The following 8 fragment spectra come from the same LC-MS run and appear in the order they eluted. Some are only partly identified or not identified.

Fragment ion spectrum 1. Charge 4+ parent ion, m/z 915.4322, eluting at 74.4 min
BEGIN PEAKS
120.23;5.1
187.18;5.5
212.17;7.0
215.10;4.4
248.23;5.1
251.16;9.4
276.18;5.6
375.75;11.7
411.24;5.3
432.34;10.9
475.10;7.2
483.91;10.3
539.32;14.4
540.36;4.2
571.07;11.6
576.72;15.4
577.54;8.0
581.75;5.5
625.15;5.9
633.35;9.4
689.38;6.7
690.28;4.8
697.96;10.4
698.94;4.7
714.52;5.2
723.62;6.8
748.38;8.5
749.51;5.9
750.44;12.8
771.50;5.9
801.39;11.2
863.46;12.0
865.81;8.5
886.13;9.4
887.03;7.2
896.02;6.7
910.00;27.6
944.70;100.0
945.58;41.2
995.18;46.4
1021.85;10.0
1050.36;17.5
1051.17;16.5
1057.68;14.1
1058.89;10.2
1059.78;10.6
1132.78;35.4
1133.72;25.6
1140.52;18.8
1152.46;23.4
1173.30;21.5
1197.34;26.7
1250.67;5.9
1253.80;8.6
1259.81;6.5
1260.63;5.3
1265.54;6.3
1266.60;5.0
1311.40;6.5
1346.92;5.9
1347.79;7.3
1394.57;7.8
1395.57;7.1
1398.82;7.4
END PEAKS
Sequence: LHSSNPNLCADIEFQTPPSHLTDPLESSTDYTK as its M+1 isotope
Match confidence: near certain, 99%
Runners-up: none
Labelled peaks: 248.23 (y2) | 411.24 (y3) | 801.39 (y7) | 1140.52 (y10) | 571.07 (y10^2) | 896.02 (y16^2) | 944.70 (y17^2) | 995.18 (y18^2) | 1132.78 (y20^2) | 1197.34 (y21^2) | 1253.80 (y22^2) | 1311.40 (y23^2) | 1346.92 (y24^2) | 251.16 (b2) | 539.32 (b5) | 750.44 (b7) | 375.75 (b7^2) | 863.46 (b8) | 432.34 (b8^2) | 483.91 (b9^2) | 1152.46 (b11) | 576.72 (b11^2) | 1265.54 (b12) | 633.35 (b12^2) | 1394.57 (b13) | 697.96 (b13^2) | 771.50 (b14^2) | 886.13 (b16^2) | 1259.81 (b23^2) | 1250.67 (b23-H2O^2) | 120.23 (Imm-F) | 540.36 (b5 M+1) | 1266.60 (b12 M+1) | 1395.57 (b13 M+1)

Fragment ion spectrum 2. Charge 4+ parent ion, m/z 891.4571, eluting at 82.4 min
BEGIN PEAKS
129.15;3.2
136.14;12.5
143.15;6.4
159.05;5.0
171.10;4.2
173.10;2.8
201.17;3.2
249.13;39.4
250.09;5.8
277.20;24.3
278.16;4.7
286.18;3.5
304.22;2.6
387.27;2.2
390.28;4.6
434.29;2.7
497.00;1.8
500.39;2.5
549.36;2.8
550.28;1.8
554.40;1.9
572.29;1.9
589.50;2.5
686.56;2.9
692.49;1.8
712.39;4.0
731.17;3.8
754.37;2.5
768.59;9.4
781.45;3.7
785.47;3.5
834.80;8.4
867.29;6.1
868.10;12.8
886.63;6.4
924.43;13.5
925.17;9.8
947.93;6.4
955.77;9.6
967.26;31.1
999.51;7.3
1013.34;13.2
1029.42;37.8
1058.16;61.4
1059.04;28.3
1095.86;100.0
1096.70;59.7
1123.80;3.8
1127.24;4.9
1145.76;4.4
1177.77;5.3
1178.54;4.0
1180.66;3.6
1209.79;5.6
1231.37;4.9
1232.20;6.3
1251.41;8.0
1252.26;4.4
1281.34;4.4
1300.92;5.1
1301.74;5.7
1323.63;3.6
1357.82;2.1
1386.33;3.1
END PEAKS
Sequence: YILSGEGAGIVFTIDDTTGDIHAIQRLDREER as its M+2 isotope
Match confidence: very likely, 85%
Runners-up: none
Labelled peaks: 304.22 (y2) | 589.50 (y4) | 768.59 (y12^2) | 955.77 (y16^2) | 1127.24 (y19^2) | 1177.77 (y20^2) | 1251.41 (y21^2) | 834.80 (y21^3) | 1300.92 (y22^2) | 924.43 (y24^3) | 967.26 (y26^3) | 1058.16 (y29^3) | 1095.86 (y30^3) | 277.20 (b2) | 390.28 (b3) | 286.18 (y2-H2O) | 868.10 (b17-H2O^2) | 249.13 (a2) | 1013.34 (y17^2 or b20^2) | 886.63 (precursor-H2O^4) | 136.14 (Imm-Y)

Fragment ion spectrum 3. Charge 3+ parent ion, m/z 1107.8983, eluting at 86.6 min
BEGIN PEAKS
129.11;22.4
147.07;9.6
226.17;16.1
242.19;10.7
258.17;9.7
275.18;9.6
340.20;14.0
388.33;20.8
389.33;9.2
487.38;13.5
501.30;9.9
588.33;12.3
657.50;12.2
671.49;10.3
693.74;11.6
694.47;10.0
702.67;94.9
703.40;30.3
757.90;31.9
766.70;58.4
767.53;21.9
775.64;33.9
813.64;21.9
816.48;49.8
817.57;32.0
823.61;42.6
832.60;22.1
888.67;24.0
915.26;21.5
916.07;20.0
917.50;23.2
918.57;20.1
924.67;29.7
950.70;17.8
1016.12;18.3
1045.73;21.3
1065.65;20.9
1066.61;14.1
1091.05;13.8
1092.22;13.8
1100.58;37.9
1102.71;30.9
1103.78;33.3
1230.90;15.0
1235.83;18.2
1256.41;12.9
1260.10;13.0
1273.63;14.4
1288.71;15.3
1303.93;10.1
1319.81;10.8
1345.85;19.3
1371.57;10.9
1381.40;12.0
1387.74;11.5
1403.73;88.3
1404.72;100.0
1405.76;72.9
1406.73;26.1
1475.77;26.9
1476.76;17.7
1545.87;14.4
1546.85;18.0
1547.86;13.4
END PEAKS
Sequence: KEQGTLTGMN(+0.98)ETSATLIAAPQNFTPSMILQK
Match confidence: toss-up, 40%
Runners-up: KEQGTLTGMNETSATLIAAPQN(+0.98)FTPSMILQK (long shot, 25%); KEQGTLTGMNETSATLIAAPQ(+0.98)NFTPSMILQK (long shot, 10%); KEQGTLTGMNETSATLIAAPQNFTPSMILQK as its M+1 isotope (long shot, 10%)
Labelled peaks for the leading candidate: 147.07 (y1) | 275.18 (y2) | 388.33 (y3) | 501.30 (y4) | 816.48 (y7) | 917.50 (y8) | 1403.73 (y12) | 702.67 (y12^2) | 1545.87 (y14) | 1016.12 (y19^2) | 258.17 (b2) | 657.50 (b6) | 775.64 (b15^2) | 832.60 (b16^2) | 924.67 (b18^2) | 1345.85 (b26^2) | 129.11 (y1-H2O) | 1288.71 (y11-H2O) | 823.61 (b16-H2O^2) | 1273.63 (b12-H2O or y24-H2O^2) | 817.57 (y7 M+1)

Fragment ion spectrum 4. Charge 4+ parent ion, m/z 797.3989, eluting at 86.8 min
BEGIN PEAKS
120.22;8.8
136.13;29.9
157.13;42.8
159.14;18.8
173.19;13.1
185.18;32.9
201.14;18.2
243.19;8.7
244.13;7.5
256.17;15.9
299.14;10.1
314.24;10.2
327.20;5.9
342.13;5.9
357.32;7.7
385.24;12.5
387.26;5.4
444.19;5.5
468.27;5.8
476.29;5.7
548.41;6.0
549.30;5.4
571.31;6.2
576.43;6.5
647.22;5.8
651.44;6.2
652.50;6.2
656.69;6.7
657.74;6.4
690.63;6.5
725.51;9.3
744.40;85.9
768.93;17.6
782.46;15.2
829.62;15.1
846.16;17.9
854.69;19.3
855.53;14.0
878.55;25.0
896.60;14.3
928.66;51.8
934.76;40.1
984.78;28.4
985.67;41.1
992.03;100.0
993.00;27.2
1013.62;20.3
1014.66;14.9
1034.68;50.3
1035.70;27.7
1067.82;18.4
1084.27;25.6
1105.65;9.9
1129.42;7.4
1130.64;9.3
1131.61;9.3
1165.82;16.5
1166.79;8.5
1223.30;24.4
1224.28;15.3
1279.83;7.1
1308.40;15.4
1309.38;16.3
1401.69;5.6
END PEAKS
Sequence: AIAEWGLDYVVLTSVDRDDVADGGAEHIAK as its M+1 isotope
Match confidence: very likely, 85%
Runners-up: none
Labelled peaks: 468.27 (y4) | 299.14 (y5^2) | 725.51 (y7) | 782.46 (y8) | 1067.82 (y11) | 928.66 (y18^2) | 1034.68 (y20^2) | 1084.27 (y21^2) | 1165.82 (y22^2) | 1223.30 (y23^2) | 1279.83 (y24^2) | 1308.40 (y25^2) | 934.76 (y26^3) | 185.18 (b2) | 256.17 (b3) | 385.24 (b4) | 571.31 (b5) | 201.14 (y2-NH3) | 314.24 (y3-NH3) | 157.13 (a2) | 357.32 (a4) | 136.13 (Imm-Y) | 159.14 (Imm-W)

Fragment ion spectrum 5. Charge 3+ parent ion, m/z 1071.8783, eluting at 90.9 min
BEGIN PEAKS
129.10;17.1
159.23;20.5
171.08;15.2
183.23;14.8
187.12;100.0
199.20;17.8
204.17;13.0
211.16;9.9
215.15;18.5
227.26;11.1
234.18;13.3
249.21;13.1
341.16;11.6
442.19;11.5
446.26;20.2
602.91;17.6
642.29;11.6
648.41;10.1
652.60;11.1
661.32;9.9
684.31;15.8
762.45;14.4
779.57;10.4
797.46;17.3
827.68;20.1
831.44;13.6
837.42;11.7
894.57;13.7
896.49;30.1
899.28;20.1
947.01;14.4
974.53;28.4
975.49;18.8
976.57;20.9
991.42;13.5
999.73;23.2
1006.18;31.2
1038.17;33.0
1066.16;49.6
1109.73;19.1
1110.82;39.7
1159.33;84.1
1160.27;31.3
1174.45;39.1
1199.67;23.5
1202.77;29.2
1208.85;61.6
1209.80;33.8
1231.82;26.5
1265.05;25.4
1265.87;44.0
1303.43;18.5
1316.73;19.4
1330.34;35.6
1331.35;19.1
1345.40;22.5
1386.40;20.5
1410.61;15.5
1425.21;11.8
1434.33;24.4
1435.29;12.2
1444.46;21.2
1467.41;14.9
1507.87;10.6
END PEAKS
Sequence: TPQDLEIVYSYLHGMEALSNLREHQLR as its M+1 isotope
Match confidence: very likely, 90%
Runners-up: none
Labelled peaks: 827.68 (y14^2) | 1159.33 (y19^2) | 1208.85 (y20^2) | 1265.05 (y21^2) | 1386.40 (y23^2) | 1507.87 (y25^2) | 1038.17 (y26^3) | 199.20 (b2) | 442.19 (b4) | 684.31 (b6) | 797.46 (b7) | 896.49 (b8) | 974.53 (b17^2) | 1199.67 (y20-H2O^2) | 171.08 (a2)

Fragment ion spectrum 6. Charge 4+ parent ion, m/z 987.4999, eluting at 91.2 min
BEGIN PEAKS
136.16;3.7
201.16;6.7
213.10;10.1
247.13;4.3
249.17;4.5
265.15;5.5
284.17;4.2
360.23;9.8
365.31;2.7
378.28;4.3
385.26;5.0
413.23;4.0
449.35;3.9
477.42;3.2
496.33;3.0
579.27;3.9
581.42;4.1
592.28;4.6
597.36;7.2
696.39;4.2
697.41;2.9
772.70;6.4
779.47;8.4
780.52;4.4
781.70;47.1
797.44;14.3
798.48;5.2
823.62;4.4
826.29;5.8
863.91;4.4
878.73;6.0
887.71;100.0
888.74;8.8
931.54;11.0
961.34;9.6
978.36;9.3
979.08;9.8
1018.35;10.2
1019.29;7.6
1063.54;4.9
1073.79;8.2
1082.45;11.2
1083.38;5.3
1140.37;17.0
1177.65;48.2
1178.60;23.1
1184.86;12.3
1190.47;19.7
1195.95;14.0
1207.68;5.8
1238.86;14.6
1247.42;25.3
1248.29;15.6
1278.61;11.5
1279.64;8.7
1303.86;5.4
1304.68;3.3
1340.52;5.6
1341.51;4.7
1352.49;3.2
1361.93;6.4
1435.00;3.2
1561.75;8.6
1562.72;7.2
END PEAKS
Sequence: YTIVDGDGADAFDINTDQNFQVGIITVKKPLSFESK as its M+1 isotope
Match confidence: toss-up, 60%
Runners-up: YTIVDGDGADAFDINTDQN(+0.98)FQVGIITVKKPLSFESK (long shot, 15%)
The extra dalton could be deamidation or an isotope peak.
Labelled peaks for the leading candidate: 597.36 (y5) | 1063.54 (y9) | 823.62 (y15^2) | 887.71 (y16^2) | 961.34 (y17^2) | 1018.35 (y18^2) | 1082.45 (y19^2) | 1247.42 (y22^2) | 1303.86 (y23^2) | 1435.00 (y25^2) | 265.15 (b2) | 378.28 (b3) | 477.42 (b4) | 592.28 (b5) | 1340.52 (b13) | 579.27 (y5-H2O) | 247.13 (b2-H2O) | 360.23 (b3-H2O) | 449.35 (a4) | 1190.47 (y21^2 or y33^3) | 1561.75 (b29-NH3^2 or b29-H2O^2) | 1341.51 (b13 M+1)

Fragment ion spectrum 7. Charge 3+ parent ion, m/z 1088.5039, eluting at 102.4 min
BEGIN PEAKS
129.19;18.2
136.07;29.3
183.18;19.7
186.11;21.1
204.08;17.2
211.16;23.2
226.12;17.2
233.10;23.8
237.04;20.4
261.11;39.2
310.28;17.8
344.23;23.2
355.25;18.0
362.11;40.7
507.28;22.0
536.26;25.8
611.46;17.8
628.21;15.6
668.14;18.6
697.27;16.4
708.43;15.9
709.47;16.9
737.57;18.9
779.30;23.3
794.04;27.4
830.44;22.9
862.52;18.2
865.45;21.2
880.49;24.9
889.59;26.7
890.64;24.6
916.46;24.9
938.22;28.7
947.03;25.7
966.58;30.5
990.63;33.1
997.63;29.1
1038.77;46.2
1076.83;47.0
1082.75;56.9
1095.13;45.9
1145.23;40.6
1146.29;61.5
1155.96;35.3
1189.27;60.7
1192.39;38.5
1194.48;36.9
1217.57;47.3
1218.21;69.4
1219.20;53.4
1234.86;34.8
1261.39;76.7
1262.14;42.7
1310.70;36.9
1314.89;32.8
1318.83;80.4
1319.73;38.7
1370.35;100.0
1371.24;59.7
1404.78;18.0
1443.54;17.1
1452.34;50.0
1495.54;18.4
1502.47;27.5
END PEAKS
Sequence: METYCN(+0.98)SGSTDTSSVINAVTHALTAATPYTR
Match confidence: toss-up, 45%
Runners-up: METYCNSGSTDTSSVINAVTHALTAATPYTR as its M+1 isotope (long shot, 35%)
Labelled peaks for the leading candidate: 536.26 (y4) | 708.43 (y6) | 779.30 (y7) | 880.49 (y8) | 794.04 (y15^2) | 1095.13 (y21^2) | 1189.27 (y23^2) | 1217.57 (y24^2) | 1261.39 (y25^2) | 1318.83 (y26^2) | 1370.35 (y27^2) | 1502.47 (y29^2) | 261.11 (b2) | 362.11 (b3) | 628.21 (b5) | 1192.39 (b23^2) | 862.52 (y8-H2O) | 344.23 (b3-H2O) | 507.28 (b4-H2O) | 233.10 (a2) | 830.44 (b7 or b16-H2O^2) | 1082.75 (precursor-H2O^3) | 136.07 (Imm-Y)

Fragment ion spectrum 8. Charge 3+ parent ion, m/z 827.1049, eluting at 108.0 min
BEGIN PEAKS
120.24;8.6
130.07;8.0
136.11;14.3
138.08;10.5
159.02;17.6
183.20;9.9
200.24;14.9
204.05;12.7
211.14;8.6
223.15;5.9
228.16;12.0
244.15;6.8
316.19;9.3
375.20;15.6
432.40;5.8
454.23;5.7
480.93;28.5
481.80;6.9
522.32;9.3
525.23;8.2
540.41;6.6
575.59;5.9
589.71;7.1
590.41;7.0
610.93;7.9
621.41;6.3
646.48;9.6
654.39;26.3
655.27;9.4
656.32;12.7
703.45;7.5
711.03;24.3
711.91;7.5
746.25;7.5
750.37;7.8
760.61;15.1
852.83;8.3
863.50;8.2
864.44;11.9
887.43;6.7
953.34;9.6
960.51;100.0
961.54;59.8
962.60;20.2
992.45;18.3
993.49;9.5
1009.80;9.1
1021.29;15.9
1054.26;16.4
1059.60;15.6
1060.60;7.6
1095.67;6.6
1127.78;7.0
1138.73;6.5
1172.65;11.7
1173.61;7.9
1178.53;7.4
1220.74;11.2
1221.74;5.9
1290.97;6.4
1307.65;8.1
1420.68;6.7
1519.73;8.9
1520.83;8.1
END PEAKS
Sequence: GVRPDPLQ(+0.98)QWELVPIEVFEAR
Match confidence: very likely, 85%
Runners-up: GVRPDPLQQ(+0.98)WELVPIEVFEAR (long shot, 10%)
Positional isomers that this scan does not fully resolve.
Labelled peaks for the leading candidate: 375.20 (y3) | 522.32 (y4) | 621.41 (y5) | 750.37 (y6) | 863.50 (y7) | 432.40 (y7^2) | 960.51 (y8) | 480.93 (y8^2) | 1059.60 (y9) | 1172.65 (y10) | 525.23 (b5) | 864.44 (b8) | 992.45 (b9) | 1178.53 (b10) | 589.71 (b10^2) | 1307.65 (b11) | 654.39 (b11^2) | 1420.68 (b12) | 711.03 (b12^2) | 1519.73 (b13) | 760.61 (b13^2) | 228.16 (y2-H2O) | 159.02 (Imm-W) | 961.54 (y8 M+1) | 993.49 (b9 M+1) | 1060.60 (y9 M+1) | 1173.61 (y10 M+1) | 1520.83 (b13 M+1)

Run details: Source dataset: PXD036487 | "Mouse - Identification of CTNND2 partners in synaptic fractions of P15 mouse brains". The biological material was derived from Mus musculus. The peptides result from digestion with trypsin. How were the spectra acquired? On Orbitrap Fusion, using HCD. Fragment masses are of low resolution, good to about 0.5 m/z.